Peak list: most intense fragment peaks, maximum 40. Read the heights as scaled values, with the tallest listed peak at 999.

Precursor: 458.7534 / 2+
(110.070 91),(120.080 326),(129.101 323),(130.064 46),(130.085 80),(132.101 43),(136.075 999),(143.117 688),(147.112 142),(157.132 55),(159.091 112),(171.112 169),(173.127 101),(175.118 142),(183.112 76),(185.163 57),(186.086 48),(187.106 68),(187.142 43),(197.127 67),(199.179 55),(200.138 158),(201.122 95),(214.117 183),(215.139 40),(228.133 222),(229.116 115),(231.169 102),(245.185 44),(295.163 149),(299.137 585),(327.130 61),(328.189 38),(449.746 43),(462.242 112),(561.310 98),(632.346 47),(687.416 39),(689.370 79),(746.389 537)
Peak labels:
a2: 143.117
Imm-W: 159.091
b2: 171.112
y1: 175.118
int GGA: 186.086
a3: 200.138
b3: 228.133
precursor-H2O++: 449.746
y3: 462.242
y4: 561.310
y5: 632.346
y6: 689.370
y7: 746.389
Possible identities:
* GLGGAVWTR	0.99
Modifications: none | Formula: C41H65N13O11 | Theoretical neutral mass: 915.4926 Da | Error: -0.4 ppm | Matched intensity: 38% | Cleavages seen: 6 of 8 | Peptide ends: one end was not made by the enzyme

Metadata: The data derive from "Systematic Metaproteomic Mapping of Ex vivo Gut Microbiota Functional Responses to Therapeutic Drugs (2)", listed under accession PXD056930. Sample details: organism: human gut metagenome; material: feces (ex vivo cultured gut microbiota). Proteolytic enzyme: trypsin. Instrument: Orbitrap Exploris 480, HCD.